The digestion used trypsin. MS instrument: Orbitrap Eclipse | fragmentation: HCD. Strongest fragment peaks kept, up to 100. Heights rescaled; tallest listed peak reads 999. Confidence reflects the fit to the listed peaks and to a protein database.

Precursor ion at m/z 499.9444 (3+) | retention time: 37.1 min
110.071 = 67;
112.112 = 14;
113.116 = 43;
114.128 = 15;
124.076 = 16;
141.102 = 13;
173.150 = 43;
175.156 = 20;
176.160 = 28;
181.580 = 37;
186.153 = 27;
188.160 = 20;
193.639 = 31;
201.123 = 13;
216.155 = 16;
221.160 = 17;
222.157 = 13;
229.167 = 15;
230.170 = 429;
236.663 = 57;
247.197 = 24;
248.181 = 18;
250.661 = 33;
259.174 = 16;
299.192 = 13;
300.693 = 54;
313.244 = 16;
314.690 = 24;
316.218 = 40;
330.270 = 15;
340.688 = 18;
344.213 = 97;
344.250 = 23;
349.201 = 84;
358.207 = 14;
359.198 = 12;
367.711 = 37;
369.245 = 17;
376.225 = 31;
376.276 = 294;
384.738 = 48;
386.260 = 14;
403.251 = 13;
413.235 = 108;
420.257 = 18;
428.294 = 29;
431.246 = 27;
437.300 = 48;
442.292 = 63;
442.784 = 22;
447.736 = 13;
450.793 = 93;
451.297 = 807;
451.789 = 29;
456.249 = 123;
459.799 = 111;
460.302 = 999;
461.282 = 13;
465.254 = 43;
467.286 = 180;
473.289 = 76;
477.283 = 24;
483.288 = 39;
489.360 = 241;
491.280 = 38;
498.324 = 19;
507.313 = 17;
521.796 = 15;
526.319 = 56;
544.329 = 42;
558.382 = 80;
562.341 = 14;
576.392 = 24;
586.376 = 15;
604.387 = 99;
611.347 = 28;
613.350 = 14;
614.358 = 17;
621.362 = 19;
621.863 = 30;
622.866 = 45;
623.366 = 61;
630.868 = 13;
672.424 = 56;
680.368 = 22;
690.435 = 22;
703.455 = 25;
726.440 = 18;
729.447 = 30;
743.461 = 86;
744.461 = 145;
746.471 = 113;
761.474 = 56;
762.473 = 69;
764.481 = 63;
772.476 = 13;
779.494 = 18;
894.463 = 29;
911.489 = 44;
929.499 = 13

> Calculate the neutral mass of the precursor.
Result 1496.811 Da; calc: (m/z − 1.00728) × 3.

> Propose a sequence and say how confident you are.
(tmt)-RNQS(ph)VDIK(tmt)
Certainty: confident, 99%

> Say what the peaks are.
b1(2+): 193.639
intact tag: 230.170
b2(2+): 250.661
b3(2+): 314.690
b4-98(2+): 349.201
y1: 376.276
b6-98(2+): 456.249
prec-98(3+): 467.286
b2-17: 483.288
y2: 489.360
y3-18: 586.376
y3: 604.387
b3-17: 611.347
y4: 703.455
y5-98: 772.476
b6-98: 911.489

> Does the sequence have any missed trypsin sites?
The count is 1, after R1.